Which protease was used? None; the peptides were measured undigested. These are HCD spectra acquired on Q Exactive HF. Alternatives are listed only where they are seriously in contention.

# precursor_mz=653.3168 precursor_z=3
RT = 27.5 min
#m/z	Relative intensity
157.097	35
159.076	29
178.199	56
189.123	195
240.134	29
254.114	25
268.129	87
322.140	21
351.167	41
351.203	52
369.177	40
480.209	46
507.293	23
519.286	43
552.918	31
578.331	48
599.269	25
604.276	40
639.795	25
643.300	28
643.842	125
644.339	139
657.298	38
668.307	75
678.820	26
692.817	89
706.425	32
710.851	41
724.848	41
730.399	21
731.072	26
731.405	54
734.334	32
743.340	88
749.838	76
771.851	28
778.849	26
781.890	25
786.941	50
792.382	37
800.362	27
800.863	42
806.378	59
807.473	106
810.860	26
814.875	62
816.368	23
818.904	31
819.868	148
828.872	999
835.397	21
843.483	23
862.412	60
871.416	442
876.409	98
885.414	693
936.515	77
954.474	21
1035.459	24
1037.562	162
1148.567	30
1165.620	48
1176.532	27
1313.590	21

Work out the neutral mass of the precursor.
1956.929 Da. Working: subtract the proton mass 1.00728 from the m/z, then multiply by 3.

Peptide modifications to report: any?
No, nothing to report.

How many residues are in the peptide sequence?
It has 22 residues.

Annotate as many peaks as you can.
y2 (189.123), y19²⁺ (818.904), b2 (159.076), b3 (322.140), b9 (816.368), b13 (1176.532), b14 (1313.590), b14²⁺ (657.298), b15²⁺ (692.817), b16²⁺ (743.340), b17²⁺ (771.851), b18²⁺ (800.362), b19²⁺ (828.872), b20²⁺ (885.414), b7-H2O (604.276), b16-H2O²⁺ (734.334), b19-H2O²⁺ (819.868), b20-H2O²⁺ (876.409), b18²⁺ iso1 (800.863)

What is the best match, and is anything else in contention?
TGYGATAGHTTGTHATGGGLLG
Estimated confidence: confident

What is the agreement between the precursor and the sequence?
Compared with the calculated m/z (653.3169), the error amounts to -0.2 ppm.

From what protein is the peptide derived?
Dehydrin (LOC112273317, A9T1S1), residues 51 to 72.

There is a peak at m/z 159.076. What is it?
m/z 159.076 is labelled b2, which refers to the first 2 residues (TG), charge 1+.

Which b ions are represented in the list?
b2, b3, b9, b13, b14, b15, b16, b17, b18, b19 and b20.